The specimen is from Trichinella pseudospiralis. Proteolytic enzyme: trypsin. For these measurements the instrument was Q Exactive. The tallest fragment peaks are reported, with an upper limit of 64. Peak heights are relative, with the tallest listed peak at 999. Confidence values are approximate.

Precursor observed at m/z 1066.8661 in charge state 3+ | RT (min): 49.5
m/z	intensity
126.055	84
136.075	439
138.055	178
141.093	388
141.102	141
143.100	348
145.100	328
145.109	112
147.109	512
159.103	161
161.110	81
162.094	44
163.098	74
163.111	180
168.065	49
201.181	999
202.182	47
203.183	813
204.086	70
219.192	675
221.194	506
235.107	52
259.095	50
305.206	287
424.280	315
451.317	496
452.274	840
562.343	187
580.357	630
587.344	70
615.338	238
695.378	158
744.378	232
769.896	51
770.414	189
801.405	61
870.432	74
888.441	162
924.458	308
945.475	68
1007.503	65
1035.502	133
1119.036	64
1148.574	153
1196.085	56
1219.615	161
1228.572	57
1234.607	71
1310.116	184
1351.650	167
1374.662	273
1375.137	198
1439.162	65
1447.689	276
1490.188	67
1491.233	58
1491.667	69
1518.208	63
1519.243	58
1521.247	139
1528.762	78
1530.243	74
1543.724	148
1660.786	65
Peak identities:
- 451.317: y1
- 580.357: y2
- 695.378: y3
- 945.475: y5
- 1351.650: y9
- 1660.786: y12
- 452.274: b1
- 615.338: b2
- 744.378: b3
- 801.405: b4
- 888.441: b5
- 1035.502: b6
- 1148.574: b7
- 1219.615: b8
- 769.896: b10++
- 924.458: b13++
- 1310.116: b20++
- 1374.662: b21++
- 562.343: y2-H2O
- 870.432: b5-H2O
- 1119.036: b17-NH3++
- 424.280: a1
- 587.344: a2
- 1007.503: a6
- 235.107: int SF
- 136.075: immonium Y
Putative peptide: [iTRAQ8plex]-FYEGSFIAYRPPDFSATYSN[Deamidated]EK[iTRAQ8plex], firm
Modified residues: an iTRAQ 8-plex tag on the N-terminus, deamidation on N20 and an iTRAQ 8-plex tag on K22 | Chemical formula: C135[13C]14H212N32[15N]2O44 | Calculated mass: 3197.5807 Da | Precursor mass error: -1.3 ppm | Matched intensity: 42%